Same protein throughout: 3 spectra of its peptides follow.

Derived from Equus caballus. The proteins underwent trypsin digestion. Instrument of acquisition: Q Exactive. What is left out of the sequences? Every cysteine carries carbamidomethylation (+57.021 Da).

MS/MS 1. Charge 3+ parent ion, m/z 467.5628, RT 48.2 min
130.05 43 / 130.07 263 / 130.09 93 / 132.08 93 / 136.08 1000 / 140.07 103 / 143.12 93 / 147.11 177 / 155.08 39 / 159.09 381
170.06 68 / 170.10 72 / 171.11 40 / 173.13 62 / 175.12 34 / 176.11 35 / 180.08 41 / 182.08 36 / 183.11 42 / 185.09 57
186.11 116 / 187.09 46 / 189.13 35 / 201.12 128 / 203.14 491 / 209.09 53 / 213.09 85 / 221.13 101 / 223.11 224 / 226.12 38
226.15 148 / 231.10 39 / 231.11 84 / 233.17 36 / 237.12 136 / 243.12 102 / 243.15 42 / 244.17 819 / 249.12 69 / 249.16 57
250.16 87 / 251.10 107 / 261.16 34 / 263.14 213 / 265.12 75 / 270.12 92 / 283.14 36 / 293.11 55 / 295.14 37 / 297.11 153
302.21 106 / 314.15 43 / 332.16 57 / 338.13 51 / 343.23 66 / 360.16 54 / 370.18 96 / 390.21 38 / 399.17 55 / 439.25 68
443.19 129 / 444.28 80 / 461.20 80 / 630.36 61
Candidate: ETFTYEWTVPK (99%)
Marked peaks:
* 136.08 = Imm-Y
* 244.17 = y2
* 159.09 = Imm-W
* 147.11 = y1
* 226.15 = y2-H2O
* 130.09 = y1-NH3
* 213.09 = b2-H2O
* 444.28 = y4
* 461.20 = b4-H2O
* 343.23 = y3
* 630.36 = y5
* 360.16 = b3-H2O
* 231.10 = b2

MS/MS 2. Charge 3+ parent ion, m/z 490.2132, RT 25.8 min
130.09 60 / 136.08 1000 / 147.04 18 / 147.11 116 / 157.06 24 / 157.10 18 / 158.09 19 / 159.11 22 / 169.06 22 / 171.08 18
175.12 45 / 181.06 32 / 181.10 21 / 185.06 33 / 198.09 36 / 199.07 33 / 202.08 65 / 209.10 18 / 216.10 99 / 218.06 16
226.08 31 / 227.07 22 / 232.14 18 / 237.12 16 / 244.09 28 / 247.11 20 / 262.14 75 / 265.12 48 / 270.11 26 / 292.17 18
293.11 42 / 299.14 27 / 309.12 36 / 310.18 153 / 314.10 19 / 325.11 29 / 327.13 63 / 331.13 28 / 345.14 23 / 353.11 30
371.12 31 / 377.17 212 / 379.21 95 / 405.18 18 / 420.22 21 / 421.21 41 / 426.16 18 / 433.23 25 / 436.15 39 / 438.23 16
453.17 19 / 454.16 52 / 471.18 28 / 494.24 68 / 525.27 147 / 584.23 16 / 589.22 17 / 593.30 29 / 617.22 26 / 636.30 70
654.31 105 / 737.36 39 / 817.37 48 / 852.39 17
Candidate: SNEGTYYESQYK (99%)
Marked peaks:
* 136.08 = Imm-Y
* 310.18 = y2
* 525.27 = y4
* 147.11 = y1
* 654.31 = y5
* 216.10 = int SQ
* 636.30 = y5-H2O
* 202.08 = b2
* 327.13 = int ESQ-H2O
* 130.09 = y1-NH3
* 817.37 = y6
* 265.12 = int TY
* 293.11 = int YE
* 421.21 = y3-NH3
* 198.09 = int SQ-H2O
* 185.06 = b2-NH3
* 371.12 = b4-NH3
* 331.13 = b3
* 471.18 = b5-H2O
* 345.14 = int ESQ
* 420.22 = y3-H2O
* 247.11 = int TY-H2O
* 314.10 = b3-NH3
* 292.17 = y2-H2O
* 438.23 = y3
* 237.12 = int TY-CO
Looks chimeric with: QDGSVDFGR/2 at m/z 490.73, with y1 175.12, y2 232.14, b2 244.09, y3 379.21, y4 494.24, y5 593.30, y7 737.36, y8 852.39

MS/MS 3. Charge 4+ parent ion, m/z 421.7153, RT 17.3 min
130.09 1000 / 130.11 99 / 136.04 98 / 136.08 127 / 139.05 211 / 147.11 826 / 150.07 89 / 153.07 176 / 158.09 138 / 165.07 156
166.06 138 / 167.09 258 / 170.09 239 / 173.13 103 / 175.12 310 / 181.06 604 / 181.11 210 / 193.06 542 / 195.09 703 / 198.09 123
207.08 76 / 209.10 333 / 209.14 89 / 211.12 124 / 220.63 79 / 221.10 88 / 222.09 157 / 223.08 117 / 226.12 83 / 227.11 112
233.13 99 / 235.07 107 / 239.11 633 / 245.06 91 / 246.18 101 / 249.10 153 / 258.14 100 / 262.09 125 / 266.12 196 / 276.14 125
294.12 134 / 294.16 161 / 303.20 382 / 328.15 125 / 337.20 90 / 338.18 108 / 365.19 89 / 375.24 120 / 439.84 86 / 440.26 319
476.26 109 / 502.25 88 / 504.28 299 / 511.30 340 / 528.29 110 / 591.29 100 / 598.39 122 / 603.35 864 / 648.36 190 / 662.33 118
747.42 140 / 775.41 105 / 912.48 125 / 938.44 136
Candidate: NM[Oxidation]ASRPYSIHAHGVK (99%)
Marked peaks:
* 130.09 = y1-NH3
* 147.11 = y1
* 303.20 = y3
* 511.30 = y5
* 440.26 = y4
* 266.12 = int AHG
* 648.36 = y6
* 294.16 = int HGV
* 136.08 = Imm-Y
* 262.09 = b2
* 328.15 = b6-H2O++
* 198.09 = b2-CH4SO
* 338.18 = int SIH
* 246.18 = y2
* 245.06 = b2-NH3
* 365.19 = int AHGV
* 220.63 = y4++

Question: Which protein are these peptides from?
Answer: Ceruloplasmin (CP, F6PQ46).

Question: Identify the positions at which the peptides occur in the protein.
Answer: SNEGTYYESQYK (484-495), ETFTYEWTVPK (512-522), NMASRPYSIHAHGVK (826-840).

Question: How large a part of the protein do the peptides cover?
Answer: 38 of 1066 residues covered (4%).